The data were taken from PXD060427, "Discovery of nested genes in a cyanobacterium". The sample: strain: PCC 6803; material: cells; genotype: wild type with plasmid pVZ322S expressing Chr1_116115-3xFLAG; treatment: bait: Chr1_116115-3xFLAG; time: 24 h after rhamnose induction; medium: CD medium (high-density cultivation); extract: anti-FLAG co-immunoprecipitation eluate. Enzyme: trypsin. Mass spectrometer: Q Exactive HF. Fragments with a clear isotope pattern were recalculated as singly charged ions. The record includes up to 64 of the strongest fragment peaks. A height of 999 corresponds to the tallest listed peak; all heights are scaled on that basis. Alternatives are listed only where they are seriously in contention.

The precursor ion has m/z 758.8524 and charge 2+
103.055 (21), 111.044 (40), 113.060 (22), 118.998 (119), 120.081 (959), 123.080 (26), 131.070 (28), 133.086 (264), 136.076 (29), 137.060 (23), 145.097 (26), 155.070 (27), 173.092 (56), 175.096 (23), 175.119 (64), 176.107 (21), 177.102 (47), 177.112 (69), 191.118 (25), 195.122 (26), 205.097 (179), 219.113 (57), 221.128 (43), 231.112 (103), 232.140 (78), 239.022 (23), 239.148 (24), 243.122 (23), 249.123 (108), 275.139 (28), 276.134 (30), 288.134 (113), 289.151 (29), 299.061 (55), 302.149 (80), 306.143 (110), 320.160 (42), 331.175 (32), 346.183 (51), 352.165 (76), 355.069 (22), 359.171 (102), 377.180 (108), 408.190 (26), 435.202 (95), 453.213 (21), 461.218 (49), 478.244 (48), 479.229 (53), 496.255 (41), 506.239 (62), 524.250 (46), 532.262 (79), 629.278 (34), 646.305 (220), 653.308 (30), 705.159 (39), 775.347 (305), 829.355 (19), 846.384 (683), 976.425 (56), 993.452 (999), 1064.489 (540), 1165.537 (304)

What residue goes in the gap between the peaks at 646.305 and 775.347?
Subtraction gives 129.042, which matches the residue mass of glutamate (E) (129.043).

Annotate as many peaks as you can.
imm(F) = 120.081; internal TA-CO = 145.097; internal TA = 173.092; y1+ = 175.119; a2+ = 177.102; internal AF-CO = 191.118; b2+ = 205.097; internal AF = 219.113; internal FT-CO = 221.128; internal FT-H2O = 231.112; y2+ = 232.140; internal FT = 249.123; internal GFT-H2O = 288.134; internal FTA-H2O = 302.149; internal GFT = 306.143; internal FTA = 320.160; y3+ = 346.183; b3+ = 352.165; internal GFTA = 377.180; b4-H2O+ = 435.202; b4+ = 453.213; a5+ = 496.255; b5-H2O+ = 506.239; b5+ = 524.250; y4+ = 532.262; y5-NH3+ = 629.278; y5+ = 646.305; b6-H2O+ = 653.308; y6+ = 775.347; y7-NH3+ = 829.355; y7+ = 846.384; y8-NH3+ = 976.425; y8+ = 993.452; y9+ = 1064.489; y10+ = 1165.537

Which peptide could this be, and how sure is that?
FGFTAFAENWNGR
Certainty: 99%
Competing matches: nothing close